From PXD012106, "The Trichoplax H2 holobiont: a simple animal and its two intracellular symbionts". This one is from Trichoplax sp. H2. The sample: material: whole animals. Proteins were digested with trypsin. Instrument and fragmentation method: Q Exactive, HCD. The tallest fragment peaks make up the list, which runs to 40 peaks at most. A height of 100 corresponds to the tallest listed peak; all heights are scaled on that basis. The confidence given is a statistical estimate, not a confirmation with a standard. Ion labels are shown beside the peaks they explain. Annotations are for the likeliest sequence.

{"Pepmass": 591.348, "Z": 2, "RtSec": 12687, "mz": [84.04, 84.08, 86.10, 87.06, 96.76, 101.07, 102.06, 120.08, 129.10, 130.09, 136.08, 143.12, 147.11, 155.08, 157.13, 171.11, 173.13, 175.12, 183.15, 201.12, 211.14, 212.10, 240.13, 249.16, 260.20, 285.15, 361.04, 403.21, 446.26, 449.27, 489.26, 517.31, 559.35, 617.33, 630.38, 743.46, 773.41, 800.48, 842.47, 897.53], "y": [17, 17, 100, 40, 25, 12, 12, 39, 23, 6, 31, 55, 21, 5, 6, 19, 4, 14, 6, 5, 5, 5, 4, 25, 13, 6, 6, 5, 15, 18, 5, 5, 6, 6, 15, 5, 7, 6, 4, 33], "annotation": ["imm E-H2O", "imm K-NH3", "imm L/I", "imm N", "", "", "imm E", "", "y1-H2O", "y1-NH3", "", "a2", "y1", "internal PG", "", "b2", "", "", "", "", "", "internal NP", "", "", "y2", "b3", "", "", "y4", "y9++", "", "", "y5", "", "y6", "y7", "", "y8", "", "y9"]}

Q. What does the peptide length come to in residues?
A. A total of 12 residues.

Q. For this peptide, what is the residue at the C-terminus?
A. K (lysine).

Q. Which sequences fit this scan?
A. GLNPGLAIGEIK [0.99]

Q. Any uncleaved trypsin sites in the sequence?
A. Count: 0.